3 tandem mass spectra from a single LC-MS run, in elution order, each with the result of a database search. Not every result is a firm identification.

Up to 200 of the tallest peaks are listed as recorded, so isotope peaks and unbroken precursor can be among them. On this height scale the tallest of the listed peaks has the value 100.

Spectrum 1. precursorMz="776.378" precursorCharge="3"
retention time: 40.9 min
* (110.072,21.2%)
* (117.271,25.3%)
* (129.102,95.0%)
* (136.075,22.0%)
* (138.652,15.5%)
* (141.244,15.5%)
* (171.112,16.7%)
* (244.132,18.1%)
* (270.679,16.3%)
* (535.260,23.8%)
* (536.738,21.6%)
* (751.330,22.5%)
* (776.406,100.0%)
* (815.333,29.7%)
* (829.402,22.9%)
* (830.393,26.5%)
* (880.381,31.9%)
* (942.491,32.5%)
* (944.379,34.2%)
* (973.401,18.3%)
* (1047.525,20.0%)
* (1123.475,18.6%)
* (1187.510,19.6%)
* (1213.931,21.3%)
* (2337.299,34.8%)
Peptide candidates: no reliable match
Measured neutral mass: 2326.112 Da

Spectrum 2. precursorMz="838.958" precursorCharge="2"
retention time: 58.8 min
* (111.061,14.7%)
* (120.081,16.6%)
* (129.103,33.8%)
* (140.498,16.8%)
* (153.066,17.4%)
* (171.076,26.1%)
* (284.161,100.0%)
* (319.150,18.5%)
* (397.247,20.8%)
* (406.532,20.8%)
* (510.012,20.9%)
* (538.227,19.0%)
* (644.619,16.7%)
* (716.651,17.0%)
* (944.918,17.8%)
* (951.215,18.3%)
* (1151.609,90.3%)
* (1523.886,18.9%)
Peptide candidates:
- [+42.0106]-AGLLEPEVFHLNPAK, 0.35
Measured neutral mass: 1675.901 Da
Ion assignments: 120.08: F immonium; 129.10: y1-H2O; 153.07: b2-H2O; 171.08: b2; 284.16: b3; 397.25: b4; 1151.61: y10

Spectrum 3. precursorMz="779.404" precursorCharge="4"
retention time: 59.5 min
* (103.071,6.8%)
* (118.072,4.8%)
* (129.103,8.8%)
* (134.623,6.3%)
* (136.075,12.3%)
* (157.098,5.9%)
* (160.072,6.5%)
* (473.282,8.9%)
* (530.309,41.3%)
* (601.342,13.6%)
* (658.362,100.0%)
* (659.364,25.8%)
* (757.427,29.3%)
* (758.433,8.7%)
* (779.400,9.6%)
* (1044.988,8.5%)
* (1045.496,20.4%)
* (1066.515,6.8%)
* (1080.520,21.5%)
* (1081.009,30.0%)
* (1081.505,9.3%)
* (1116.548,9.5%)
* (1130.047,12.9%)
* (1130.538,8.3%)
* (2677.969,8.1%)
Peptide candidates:
- AKVSDSISAQYPVVDHEFDAVVVGAGGAGLR, 0.90
Monoisotopic mass: 3113.5782 Da | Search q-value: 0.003 | Protein: Succinate dehydrogenase [ubiquinone] flavoprotein subunit, mitochondrial (SDHA, P31040) | Residues: 45-75 | Measured neutral mass: 3113.587 Da
Ion assignments: 129.10: internal VG-CO; 136.08: Y immonium; 157.10: internal VG; 473.28: y5; 530.31: y6; 601.34: y7; 658.36: y8; 659.36: y8 13C; 757.43: y9; 758.43: y9 13C; 779.40: prec++++; 1044.99: b19++; 1045.50: b19++ 13C; 1080.52: b20++; 1130.05: b21++

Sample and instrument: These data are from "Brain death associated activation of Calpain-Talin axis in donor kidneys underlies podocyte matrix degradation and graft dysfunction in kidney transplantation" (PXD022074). The sample derives from Homo sapiens. Sample conditions: run type: fraction series; material: kidney cortex biopsy, pooled; fraction: gel slice 11. Proteolysis: trypsin. Note that the instrument was Q Exactive HF.